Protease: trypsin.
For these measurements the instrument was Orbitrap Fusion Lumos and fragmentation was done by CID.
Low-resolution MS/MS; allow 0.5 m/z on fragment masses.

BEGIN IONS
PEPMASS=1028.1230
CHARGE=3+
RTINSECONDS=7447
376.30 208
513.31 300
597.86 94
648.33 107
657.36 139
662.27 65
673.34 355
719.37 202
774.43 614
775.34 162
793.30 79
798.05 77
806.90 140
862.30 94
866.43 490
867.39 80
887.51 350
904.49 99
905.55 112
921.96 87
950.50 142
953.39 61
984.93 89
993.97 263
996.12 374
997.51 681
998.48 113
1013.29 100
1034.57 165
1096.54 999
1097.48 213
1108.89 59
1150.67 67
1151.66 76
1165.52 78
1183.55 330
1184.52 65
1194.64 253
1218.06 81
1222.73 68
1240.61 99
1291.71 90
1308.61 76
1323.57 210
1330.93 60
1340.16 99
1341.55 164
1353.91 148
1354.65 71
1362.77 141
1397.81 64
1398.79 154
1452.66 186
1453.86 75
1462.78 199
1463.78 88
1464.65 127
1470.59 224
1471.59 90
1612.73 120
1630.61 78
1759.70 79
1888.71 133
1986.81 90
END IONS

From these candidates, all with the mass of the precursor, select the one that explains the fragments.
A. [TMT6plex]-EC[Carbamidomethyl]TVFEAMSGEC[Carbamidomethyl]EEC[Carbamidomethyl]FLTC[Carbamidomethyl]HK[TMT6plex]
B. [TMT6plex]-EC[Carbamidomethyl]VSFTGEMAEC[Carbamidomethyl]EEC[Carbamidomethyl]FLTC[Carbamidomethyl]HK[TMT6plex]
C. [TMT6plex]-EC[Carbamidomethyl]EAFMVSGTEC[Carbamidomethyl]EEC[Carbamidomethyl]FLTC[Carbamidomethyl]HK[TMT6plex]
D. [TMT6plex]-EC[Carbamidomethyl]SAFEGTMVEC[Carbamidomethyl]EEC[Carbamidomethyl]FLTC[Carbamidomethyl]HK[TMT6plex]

Pick C, [TMT6plex]-EC[Carbamidomethyl]EAFMVSGTEC[Carbamidomethyl]EEC[Carbamidomethyl]FLTC[Carbamidomethyl]HK[TMT6plex]. Matched b and y fragment ions: 23 for A, 21 for B, 33 for C and 21 for D.

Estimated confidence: near certain
Labelled peaks:
- y1, 376.30
- y2, 513.31
- y7++, 597.86
- b3, 648.33
- y3, 673.34
- b4, 719.37
- y4, 774.43
- y4 isotope, 775.34
- y10-H2O++, 798.05
- y10++ or b12-H2O++, 806.90
- b5, 866.43
- b5 isotope, 867.39
- y5, 887.51
- y12++, 921.96
- y13++, 950.50
- y14-H2O++, 984.93
- y14++, 993.97
- b6, 997.51
- b6 isotope, 998.48
- y6, 1034.57
- b7, 1096.54
- b7 isotope, 1097.48
- y16++, 1108.89
- b8-H2O, 1165.52
- b8, 1183.55
- b8 isotope, 1184.52
- y7, 1194.64
- y18++, 1218.06
- b9, 1240.61
- y8 or b10-H2O, 1323.57
- b10, 1341.55
- y20++, 1362.77
- y9, 1452.66
- y9 isotope, 1453.86
- b11, 1470.59
- b11 isotope, 1471.59
- y10, 1612.73
- b12, 1630.61
- b13, 1759.70
- b14, 1888.71
- y14, 1986.81